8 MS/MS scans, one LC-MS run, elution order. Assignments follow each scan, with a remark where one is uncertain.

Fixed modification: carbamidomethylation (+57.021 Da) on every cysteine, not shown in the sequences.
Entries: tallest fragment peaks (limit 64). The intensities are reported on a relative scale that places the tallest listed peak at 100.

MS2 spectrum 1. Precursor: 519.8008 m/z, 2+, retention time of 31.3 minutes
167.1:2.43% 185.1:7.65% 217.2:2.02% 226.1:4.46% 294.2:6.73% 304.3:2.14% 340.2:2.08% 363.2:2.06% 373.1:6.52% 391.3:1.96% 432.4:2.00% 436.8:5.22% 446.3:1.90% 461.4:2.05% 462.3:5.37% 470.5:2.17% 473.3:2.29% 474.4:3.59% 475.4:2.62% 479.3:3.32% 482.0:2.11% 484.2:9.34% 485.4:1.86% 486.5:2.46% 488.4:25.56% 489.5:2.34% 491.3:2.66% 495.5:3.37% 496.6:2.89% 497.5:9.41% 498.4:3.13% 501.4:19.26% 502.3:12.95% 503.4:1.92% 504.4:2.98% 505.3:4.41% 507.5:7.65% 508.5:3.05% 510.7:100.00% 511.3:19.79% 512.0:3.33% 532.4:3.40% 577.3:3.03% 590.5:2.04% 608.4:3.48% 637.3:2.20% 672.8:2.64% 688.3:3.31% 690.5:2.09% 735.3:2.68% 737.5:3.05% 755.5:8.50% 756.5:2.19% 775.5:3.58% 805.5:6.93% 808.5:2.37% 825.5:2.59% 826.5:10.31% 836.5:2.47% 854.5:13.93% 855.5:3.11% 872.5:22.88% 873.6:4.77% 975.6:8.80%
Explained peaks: 532.4 y(4); 775.5 y(7); 872.5 y(8); 436.8 y(8)^2; 608.4 b(6); 755.5 b(7); 854.5 b(8); 167.1 y(1)-18; 391.3 b(4)-17; 737.5 b(7)-18; 836.5 b(8)-18; 479.3 a(5); 826.5 a(8); 510.7 prec-18^2; 756.5 b(7) M+1; 873.6 y(8) M+1
Best candidate: R[Label:13C(6)15N(4)]PSGVTFVR[Label:13C(6)15N(4)]
Probability correct: 0.99
Precursor error: -1.4 ppm
Cleavages seen: 6 of 8
Protein: CCA-adding enzyme (cca, A6QH08)

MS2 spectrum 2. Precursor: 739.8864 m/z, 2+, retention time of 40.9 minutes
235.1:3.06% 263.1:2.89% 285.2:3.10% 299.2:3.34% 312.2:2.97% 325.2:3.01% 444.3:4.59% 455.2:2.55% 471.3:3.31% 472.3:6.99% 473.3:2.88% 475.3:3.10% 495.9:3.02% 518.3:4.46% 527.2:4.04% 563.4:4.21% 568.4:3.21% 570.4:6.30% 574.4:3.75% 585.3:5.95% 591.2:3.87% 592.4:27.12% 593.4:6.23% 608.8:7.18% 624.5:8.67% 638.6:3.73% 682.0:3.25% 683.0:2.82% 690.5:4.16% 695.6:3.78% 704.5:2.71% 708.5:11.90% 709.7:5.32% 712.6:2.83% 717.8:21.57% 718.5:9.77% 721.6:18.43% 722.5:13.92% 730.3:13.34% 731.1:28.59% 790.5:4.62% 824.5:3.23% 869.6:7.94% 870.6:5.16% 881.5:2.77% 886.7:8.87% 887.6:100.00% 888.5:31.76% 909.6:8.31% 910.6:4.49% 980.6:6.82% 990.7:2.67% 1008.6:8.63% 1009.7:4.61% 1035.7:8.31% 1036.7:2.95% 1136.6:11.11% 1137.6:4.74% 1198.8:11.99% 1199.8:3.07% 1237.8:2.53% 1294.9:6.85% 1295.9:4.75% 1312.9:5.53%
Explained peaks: 471.3 y(4); 570.4 y(5); 790.5 y(7); 887.6 y(8); 444.3 y(8)^2; 690.5 y(11)^2; 263.1 b(2); 592.4 b(4); 909.6 b(7); 1008.6 b(8); 1136.6 b(9); 1237.8 b(10); 325.2 y(3)-18; 869.6 y(8)-18; 1035.7 y(9)-18; 1198.8 y(10)-18; 574.4 b(4)-18; 990.7 b(8)-18; 718.5 a(6); 881.5 a(7); 980.6 a(8); 731.1 prec-18^2; 593.4 b(4) M+1; 870.6 y(8)-18 M+1; 888.5 y(8) M+1; 910.6 b(7) M+1; 1009.7 b(8) M+1; 1137.6 b(9) M+1
Best candidate: VYYR[Label:13C(6)15N(4)]PGYVQTGR[Label:13C(6)15N(4)]
Probability correct: 0.99
Precursor error: +0.1 ppm
Cleavages seen: 8 of 11
Protein: Peptidase M20 dimerisation domain-containing protein (NWMN_0047, A0A0H3K5J0)

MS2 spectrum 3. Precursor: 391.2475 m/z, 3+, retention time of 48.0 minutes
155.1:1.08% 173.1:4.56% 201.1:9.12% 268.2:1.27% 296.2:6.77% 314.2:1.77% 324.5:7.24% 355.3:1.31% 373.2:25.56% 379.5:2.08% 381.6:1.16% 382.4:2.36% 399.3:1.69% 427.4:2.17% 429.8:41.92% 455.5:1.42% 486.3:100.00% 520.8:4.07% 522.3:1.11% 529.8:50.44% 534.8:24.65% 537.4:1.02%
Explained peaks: 373.2 y(7)^2; 429.8 y(8)^2; 486.3 y(9)^2; 324.5 y(9)^3; 529.8 y(10)^2; 201.1 b(2); 427.4 b(4); 520.8 y(10)-18^2; 296.2 b(3)-18; 173.1 a(2)
Best candidate: LSIIGR[Label:13C(6)15N(4)]PNVGK[Label:13C(6)15N(2)]
Probability correct: 0.99
Precursor error: +0.3 ppm
Cleavages seen: 4 of 10
Protein: GTPase Der (der, A6QH24)

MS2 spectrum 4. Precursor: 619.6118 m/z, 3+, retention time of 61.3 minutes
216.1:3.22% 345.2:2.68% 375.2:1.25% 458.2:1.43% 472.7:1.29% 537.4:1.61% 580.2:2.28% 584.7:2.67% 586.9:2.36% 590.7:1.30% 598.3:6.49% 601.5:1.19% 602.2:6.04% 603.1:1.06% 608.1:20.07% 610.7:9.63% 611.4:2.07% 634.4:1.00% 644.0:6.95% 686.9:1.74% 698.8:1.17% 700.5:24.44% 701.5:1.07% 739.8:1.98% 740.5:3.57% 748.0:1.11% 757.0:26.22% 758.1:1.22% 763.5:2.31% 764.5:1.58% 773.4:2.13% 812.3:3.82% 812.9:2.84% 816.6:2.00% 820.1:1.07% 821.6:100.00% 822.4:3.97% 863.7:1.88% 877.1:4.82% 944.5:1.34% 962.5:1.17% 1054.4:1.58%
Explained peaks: 586.9 y(10)^2; 644.0 y(11)^2; 700.5 y(12)^2; 757.0 y(13)^2; 821.6 y(14)^2; 216.1 b(2); 345.2 b(3); 812.3 y(14)-18^2
Best candidate: SQEILNVEGMSCGHCK[Label:13C(6)15N(2)]
Probability correct: 0.90
Precursor error: +1.6 ppm
Cleavages seen: 5 of 15
Protein: Copper chaperone CopZ (copZ, A6QK48)

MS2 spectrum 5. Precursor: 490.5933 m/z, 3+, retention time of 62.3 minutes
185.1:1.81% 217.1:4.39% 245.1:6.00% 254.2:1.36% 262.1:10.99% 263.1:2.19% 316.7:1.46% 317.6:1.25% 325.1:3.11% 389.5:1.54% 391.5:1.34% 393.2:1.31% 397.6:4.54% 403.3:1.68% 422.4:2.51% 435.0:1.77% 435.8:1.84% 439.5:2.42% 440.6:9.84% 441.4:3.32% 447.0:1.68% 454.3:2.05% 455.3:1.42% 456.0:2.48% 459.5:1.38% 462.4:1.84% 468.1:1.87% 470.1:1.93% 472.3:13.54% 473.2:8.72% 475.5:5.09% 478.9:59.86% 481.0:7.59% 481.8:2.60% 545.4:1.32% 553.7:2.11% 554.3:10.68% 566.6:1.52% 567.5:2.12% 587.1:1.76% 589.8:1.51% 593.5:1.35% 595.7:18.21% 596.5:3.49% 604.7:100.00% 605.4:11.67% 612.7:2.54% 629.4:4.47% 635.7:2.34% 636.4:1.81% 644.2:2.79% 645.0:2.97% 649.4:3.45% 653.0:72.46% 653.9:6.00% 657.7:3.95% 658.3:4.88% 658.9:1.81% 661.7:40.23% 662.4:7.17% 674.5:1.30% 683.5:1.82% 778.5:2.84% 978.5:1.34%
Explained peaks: 422.4 y(3); 649.4 y(5); 778.5 y(6); 440.6 y(7)^2; 554.3 y(9)^2; 604.7 y(10)^2; 661.7 y(11)^2; 262.1 b(2); 658.3 b(11)^2; 595.7 y(10)-18^2; 653.0 y(11)-18^2; 245.1 b(2)-17
Best candidate: FNTEVTENLMK[Label:13C(6)15N(2)]K[Label:13C(6)15N(2)]
Probability correct: 0.99
Precursor error: +1.0 ppm
Cleavages seen: 8 of 11
Protein: Large ribosomal subunit protein uL5 (rplE, A6QJ80)

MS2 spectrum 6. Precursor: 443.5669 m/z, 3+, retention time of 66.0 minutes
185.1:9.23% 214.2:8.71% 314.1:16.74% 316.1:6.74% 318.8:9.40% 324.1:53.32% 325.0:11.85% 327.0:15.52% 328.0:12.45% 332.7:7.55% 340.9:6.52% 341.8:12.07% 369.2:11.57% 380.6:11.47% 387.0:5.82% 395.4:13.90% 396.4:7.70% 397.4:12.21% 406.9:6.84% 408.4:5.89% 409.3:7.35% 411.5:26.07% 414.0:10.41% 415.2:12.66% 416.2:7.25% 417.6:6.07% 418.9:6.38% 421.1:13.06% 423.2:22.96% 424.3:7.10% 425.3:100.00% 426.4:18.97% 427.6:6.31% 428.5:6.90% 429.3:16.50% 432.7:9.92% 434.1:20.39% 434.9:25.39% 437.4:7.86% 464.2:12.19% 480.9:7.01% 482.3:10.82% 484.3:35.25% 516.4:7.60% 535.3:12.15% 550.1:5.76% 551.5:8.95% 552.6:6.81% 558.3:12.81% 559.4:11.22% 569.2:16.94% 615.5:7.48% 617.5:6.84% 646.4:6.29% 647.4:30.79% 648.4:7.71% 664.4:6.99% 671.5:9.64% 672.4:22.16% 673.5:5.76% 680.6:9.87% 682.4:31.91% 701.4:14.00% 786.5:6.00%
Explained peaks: 185.1 y(1); 369.2 y(3); 484.3 y(4); 647.4 y(5); 324.1 y(5)^2; 482.3 b(5); 569.2 b(6); 682.4 b(7); 341.8 b(7)^2; 423.2 b(8)^2; 480.9 b(9)^2; 464.2 b(5)-18; 664.4 b(7)-18; 648.4 y(5) M+1
Best candidate: SHGTVSIYDALR[Label:13C(6)15N(4)]
Probability correct: 0.50
Alternative assignments: SHGTVSIYDAIR[Label:13C(6)15N(4)], 0.50
I/L variants: identical fragment masses.

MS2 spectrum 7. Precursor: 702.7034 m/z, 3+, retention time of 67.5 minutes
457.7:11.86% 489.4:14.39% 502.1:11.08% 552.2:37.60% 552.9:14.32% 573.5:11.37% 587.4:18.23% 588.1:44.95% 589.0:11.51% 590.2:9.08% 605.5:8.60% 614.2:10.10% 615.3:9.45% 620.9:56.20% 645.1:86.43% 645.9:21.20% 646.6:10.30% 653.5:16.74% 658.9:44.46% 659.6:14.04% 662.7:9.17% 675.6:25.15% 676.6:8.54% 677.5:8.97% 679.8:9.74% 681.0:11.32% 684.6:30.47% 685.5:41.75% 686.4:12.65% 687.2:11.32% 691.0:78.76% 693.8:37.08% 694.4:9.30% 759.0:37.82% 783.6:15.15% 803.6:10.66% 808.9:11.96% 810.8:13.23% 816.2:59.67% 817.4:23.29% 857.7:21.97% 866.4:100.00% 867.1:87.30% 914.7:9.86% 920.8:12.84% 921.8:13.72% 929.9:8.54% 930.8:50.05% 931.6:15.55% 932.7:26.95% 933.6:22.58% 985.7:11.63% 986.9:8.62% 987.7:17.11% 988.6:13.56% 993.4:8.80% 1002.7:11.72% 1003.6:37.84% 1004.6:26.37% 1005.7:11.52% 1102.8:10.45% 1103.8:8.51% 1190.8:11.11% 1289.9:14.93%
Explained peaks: 489.4 y(4); 675.6 y(6); 803.6 y(7); 932.7 y(8); 693.8 y(13)^2; 552.2 y(10)^2 or b(10)^2; 587.4 y(11)^2 or b(11)^2; 914.7 y(8)-18 or b(8)-18; 985.7 b(9)-18 or y(9)-18; 1003.6 b(9) or y(9); 1102.8 y(10) or b(10); 676.6 y(6) M+1
Best candidate: M[Oxidation]NKTDLVNAVAEQADLTKK with an M+1 precursor
Probability correct: 0.75
Alternative assignments: none of these, 0.25

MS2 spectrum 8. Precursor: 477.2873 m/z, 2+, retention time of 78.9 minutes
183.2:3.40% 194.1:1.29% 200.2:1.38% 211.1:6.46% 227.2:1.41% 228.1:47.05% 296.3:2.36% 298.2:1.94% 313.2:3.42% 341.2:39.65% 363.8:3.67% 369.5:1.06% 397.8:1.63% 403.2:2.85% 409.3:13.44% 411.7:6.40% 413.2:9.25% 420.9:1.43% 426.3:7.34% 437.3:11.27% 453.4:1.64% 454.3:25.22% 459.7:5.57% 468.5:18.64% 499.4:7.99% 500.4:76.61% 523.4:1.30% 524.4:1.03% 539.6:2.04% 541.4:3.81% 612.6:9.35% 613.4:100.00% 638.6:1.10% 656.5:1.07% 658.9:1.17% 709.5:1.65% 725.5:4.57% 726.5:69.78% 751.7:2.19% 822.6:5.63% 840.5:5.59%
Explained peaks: 298.2 y(2); 413.2 y(3); 500.4 y(4); 613.4 y(5); 726.5 y(6); 363.8 y(6)^2; 840.5 y(7); 228.1 b(2); 341.2 b(3); 454.3 b(4); 541.4 b(5); 211.1 b(2)-17; 437.3 b(4)-17; 523.4 b(5)-18; 200.2 a(2); 313.2 a(3); 426.3 a(4); 468.5 prec-18^2
Best candidate: LNIISDR[Label:13C(6)15N(4)]L
Probability correct: 0.99
Precursor error: +2.0 ppm
Cleavages seen: 6 of 7
Protein: Alkylhydroperoxidase AhpD family protein (NWMN_2371, A0A0H3KIR5)

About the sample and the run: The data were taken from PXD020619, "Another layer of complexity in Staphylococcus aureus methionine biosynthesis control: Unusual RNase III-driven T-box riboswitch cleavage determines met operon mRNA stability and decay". Biological source: Staphylococcus aureus subsp. aureus str. Newman. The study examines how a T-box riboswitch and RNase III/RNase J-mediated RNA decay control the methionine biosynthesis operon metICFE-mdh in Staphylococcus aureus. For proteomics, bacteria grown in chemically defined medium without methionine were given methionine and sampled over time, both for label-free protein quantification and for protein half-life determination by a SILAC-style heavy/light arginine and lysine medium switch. The proteins underwent trypsin digestion. The data were collected using CID fragmentation. Fragment tolerance: 0.5 m/z.